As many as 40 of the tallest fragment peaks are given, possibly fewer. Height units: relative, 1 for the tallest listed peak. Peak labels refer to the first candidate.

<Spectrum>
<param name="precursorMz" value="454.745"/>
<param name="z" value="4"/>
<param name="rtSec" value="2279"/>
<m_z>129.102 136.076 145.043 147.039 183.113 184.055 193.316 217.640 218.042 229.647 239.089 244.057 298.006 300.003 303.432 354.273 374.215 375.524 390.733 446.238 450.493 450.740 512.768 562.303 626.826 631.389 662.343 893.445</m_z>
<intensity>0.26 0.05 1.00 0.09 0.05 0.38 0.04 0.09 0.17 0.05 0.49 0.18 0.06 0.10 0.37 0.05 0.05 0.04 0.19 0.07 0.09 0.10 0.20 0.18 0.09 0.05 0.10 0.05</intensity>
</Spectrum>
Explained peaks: y8++ 512.77; y6++ 390.73; y9++ 562.30; precursor-NH3++++ isotope 450.74; y11++ 662.34; y10++ 626.83; precursor-NH3++++ 450.49; y3 374.22
Possible sequences:
* QVHKAEVDEHRLQAR [0.90]
Modifications: none; Elemental formula: C76H126N28O24; Monoisotopic mass: 1814.9500 Da; Explained intensity: 21%; Bond coverage: 6 of 14; Protein: Pescadillo homolog (GJ14807, B4LQD0); Location: 553-567; Residues the ladder does not order: Q1-K4, D8-E9, H10-L12, Q13-R15

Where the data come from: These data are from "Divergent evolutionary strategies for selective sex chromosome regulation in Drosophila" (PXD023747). Biological source: Drosophila virilis. Conditions of this sample: treatment: FLAG pull-down of MSL2vir-FLAG; extract: anti-FLAG affinity purification, on-bead tryptic digest. Protein digestion was performed with trypsin. Spectra from Q Exactive HF, fragmentation method HCD.